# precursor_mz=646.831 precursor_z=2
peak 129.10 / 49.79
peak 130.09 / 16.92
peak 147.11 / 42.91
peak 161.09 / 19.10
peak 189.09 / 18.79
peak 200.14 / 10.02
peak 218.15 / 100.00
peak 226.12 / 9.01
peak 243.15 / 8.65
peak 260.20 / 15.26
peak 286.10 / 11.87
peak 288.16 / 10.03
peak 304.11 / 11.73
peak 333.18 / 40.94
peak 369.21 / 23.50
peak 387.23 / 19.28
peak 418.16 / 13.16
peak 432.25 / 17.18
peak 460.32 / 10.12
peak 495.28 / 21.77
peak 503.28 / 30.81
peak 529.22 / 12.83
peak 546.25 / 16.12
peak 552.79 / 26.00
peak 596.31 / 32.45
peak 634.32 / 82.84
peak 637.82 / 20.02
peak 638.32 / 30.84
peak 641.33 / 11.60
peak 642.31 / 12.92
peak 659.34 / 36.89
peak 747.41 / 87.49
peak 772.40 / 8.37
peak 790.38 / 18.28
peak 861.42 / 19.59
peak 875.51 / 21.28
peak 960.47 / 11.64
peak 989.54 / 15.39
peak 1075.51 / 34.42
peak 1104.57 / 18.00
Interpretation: TSDNKIMAVDAK [almost certain]
Theoretical neutral mass: 1291.6442 Da
Intensity explained: 89%
Species: Cellulophaga lytica
Residues whose order the peaks leave open: none
Annotation: 218.15 y2, 747.41 y7, 634.32 y6, 129.10 y1-H2O, 147.11 y1, 333.18 y3, 659.34 b6, 1075.51 b10, 596.31 y11^2, 638.32 parent-NH3^2, 503.28 y5, 552.79 y10^2, 495.28 y9^2, 875.51 y8, 637.82 parent-H2O^2, 861.42 b8, 161.09 a2, 189.09 b2, 790.38 b7, 1104.57 y10, 432.25 y4, 130.09 y1-NH3, 546.25 b5, 989.54 y9, 418.16 b4, 642.31 b6-NH3, 529.22 b5-NH3, 286.10 b3-H2O, 304.11 b3, 641.33 b6-H2O, 200.14 y2-H2O, 243.15 int. NK

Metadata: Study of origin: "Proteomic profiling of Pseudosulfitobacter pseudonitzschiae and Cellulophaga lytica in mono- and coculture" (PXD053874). Organisms in this study: Cellulophaga lytica and Pseudosulfitobacter pseudonitzschiae. Sample details: material: cells from agar colonies; medium: RMAR agar (1.2% agar). Digest: trypsin. The fragmentation method was HCD, and the measurements were made on Orbitrap Exploris 480.